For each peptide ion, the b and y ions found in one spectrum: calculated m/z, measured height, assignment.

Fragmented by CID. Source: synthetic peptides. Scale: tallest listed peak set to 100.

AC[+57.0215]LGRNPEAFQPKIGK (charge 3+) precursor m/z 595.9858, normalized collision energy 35
(204.134,5) [y2]  (223.160,1) [y4++]  (232.075,12) [b2]  (271.687,2) [y5++]  (317.218,7) [y3]  (345.159,3) [b3]  (385.192,3) [b7++]  (402.181,4) [b4]  (409.250,11) [y7++]  (444.769,18) [y8++]
(445.313,18) [y4]  (449.714,23) [b8++]  (485.232,23) [b9++]  (509.290,3) [y9++]  (542.366,66) [y5]  (557.816,31) [y10++]  (558.282,31) [b5]  (558.766,21) [b10++]  (622.796,9) [b11++]  (670.425,9) [y6]
(671.322,5) [b12++]  (672.325,15) [b6]  (692.888,2) [y12++]  (721.399,57) [y13++]  (735.370,5) [b13++]  (769.377,17) [b7]  (777.941,100) [y14++]  (791.912,10) [b14++]  (817.493,24) [y7]  (820.422,11) [b15++]
(857.956,3) [y15++]  (888.530,23) [y8]  (898.420,17) [b8]  (969.457,18) [b9]  (1017.573,3) [y9]  (1114.625,1) [y10]  (1116.526,7) [b10]  (1228.668,1) [y11]  (1244.584,5) [b11]

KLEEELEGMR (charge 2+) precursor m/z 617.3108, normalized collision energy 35
(175.119,1) [y1]  (242.186,7) [b2]  (303.157,1) [y5++]  (306.159,2) [y2]  (315.161,1) [b5++]  (363.181,28) [y3]  (367.679,1) [y6++]  (371.229,7) [b3]  (436.224,1) [b7++]  (492.223,15) [y4]
(496.721,1) [y8++]  (500.271,5) [b4]  (530.255,2) [b9++]  (553.263,3) [y9++]  (605.308,24) [y5]  (629.314,4) [b5]  (734.350,28) [y6]  (742.398,7) [b6]  (863.393,46) [y7]  (871.441,16) [b7]
(928.462,2) [b8]  (992.435,100) [y8]  (1059.503,8) [b9]  (1105.519,82) [y9]

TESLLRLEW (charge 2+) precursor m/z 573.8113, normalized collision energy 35
(205.097,27) [y1]  (231.098,26) [b2]  (302.166,1) [y4++]  (318.130,6) [b3]  (334.140,5) [y2]  (350.703,1) [b6++]  (358.708,1) [y5++]  (407.245,1) [b7++]  (415.250,1) [y6++]  (431.214,4) [b4]
(447.224,9) [y3]  (458.766,3) [y7++]  (471.766,18) [b8++]  (523.287,1) [y8++]  (544.298,7) [b5]  (603.325,29) [y4]  (700.399,23) [b6]  (716.409,32) [y5]  (813.483,26) [b7]  (829.493,11) [y6]
(916.525,75) [y7]  (942.525,100) [b8]  (1045.568,1) [y8]

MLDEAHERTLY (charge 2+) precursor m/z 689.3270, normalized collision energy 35
(245.132,6) [b2]  (295.165,3) [y2]  (341.182,1) [y5++]  (349.152,1) [b6++]  (360.159,10) [b3]  (396.213,3) [y3]  (409.711,7) [y6++]  (445.230,4) [y7++]  (489.201,4) [b4]  (491.724,15) [b8++]
(509.751,8) [y8++]  (542.248,67) [b9++]  (552.314,23) [y4]  (560.238,4) [b5]  (567.265,23) [y9++]  (598.790,100) [b10++]  (623.807,14) [y10++]  (681.357,25) [y5]  (697.297,6) [b6]  (818.416,43) [y6]
(826.340,13) [b7]  (889.453,22) [y7]  (982.441,7) [b8]  (1018.495,10) [y8]  (1083.489,6) [b9]  (1133.522,16) [y9]  (1196.573,2) [b10]  (1246.606,1) [y10]

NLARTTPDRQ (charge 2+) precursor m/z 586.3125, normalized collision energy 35
(228.134,5) [b2]  (299.171,4) [b3]  (303.178,78) [y2]  (329.188,2) [b6++]  (359.180,1) [y6++]  (418.204,8) [y3]  (435.227,4) [b8++]  (437.230,3) [y7++]  (455.272,12) [b4]  (472.749,6) [y8++]
(513.278,78) [b9++]  (515.257,43) [y4]  (529.291,8) [y9++]  (556.320,5) [b5]  (616.305,3) [y5]  (657.368,17) [b6]  (717.353,15) [y6]  (754.421,2) [b7]  (869.448,100) [b8]  (944.491,2) [y8]
(1025.549,5) [b9]

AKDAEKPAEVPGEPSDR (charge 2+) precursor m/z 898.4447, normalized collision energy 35
(290.146,1) [y2]  (315.166,2) [b3]  (377.178,1) [y3]  (386.203,2) [b4]  (406.219,1) [b8++]  (474.231,19) [y4]  (493.233,1) [y9++]  (515.246,14) [b5]  (520.275,1) [b10++]  (577.278,1) [y11++]
(597.312,1) [b12++]  (603.273,1) [y5]  (641.325,3) [y12++]  (643.341,27) [b6]  (660.295,2) [y6]  (710.359,1) [b14++]  (740.394,3) [b7]  (741.365,16) [y14++]  (753.875,1) [b15++]  (757.348,53) [y7]
(798.879,13) [y15++]  (811.389,3) [b16++]  (811.431,3) [b8]  (856.416,16) [y8]  (862.926,1) [y16++]  (940.473,11) [b9]  (985.458,4) [y9]  (1039.542,37) [b10]  (1056.496,4) [y10]  (1136.595,2) [b11]
(1153.548,100) [y11]  (1193.616,1) [b12]  (1281.643,13) [y12]  (1322.659,17) [b13]  (1410.686,2) [y13]  (1419.711,1) [b14]  (1481.723,2) [y14]  (1506.743,1) [b15]  (1596.750,1) [y15]  (1621.770,11) [b16]

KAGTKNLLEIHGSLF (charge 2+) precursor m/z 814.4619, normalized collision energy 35
(257.161,1) [b3]  (279.170,2) [y2]  (357.219,1) [b7++]  (358.208,2) [b4]  (366.202,1) [y3]  (423.224,2) [y4]  (458.250,1) [y8++]  (478.282,1) [b9++]  (486.303,8) [b5]  (514.792,1) [y9++]
(534.824,1) [b10++]  (560.283,43) [y5]  (571.814,1) [y10++]  (600.346,3) [b6]  (603.354,50) [b11++]  (631.864,23) [b12++]  (635.861,2) [y11++]  (673.367,29) [y6]  (675.380,63) [b13++]  (686.385,2) [y12++]
(713.430,16) [b7]  (714.896,21) [y13++]  (731.922,100) [b14++]  (750.414,36) [y14++]  (802.409,13) [y7]  (826.515,15) [b8]  (915.493,12) [y8]  (955.557,42) [b9]  (1028.578,8) [y9]  (1068.641,57) [b10]
(1142.620,16) [y10]  (1205.700,15) [b11]  (1262.722,1) [b12]  (1270.715,5) [y11]  (1349.754,1) [b13]  (1371.763,2) [y12]  (1428.785,4) [y13]  (1462.838,1) [b14]  (1499.822,3) [y14]

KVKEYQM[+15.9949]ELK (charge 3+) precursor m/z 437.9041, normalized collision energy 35
(147.113,10) [y1]  (178.636,1) [b3++]  (195.123,1) [y3++]  (228.171,5) [b2]  (243.158,4) [b4++]  (260.197,100) [y2]  (268.641,1) [y4++]  (324.689,2) [b5++]  (332.670,2) [y5++]  (356.266,1) [b3]
(389.239,4) [y3]  (414.202,5) [y6++]  (478.723,3) [y7++]  (485.308,2) [b4]  (526.758,82) [b8++]  (536.275,13) [y4]  (542.771,43) [y8++]  (583.300,25) [b9++]  (592.305,77) [y9++]  (648.372,1) [b5]
(664.333,3) [y5]  (776.430,2) [b6]  (827.397,1) [y6]  (923.466,1) [b7]  (956.439,3) [y7]

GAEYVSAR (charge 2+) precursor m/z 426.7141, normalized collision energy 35
(129.066,33) [b2]  (175.119,48) [y1]  (246.156,28) [y2]  (258.108,29) [b3]  (298.164,22) [y5++]  (333.188,100) [y3]  (362.685,56) [y6++]  (398.203,63) [y7++]  (432.257,42) [y4]  (520.240,77) [b5]
(595.320,98) [y5]  (607.272,24) [b6]  (678.309,13) [b7]  (724.362,37) [y6]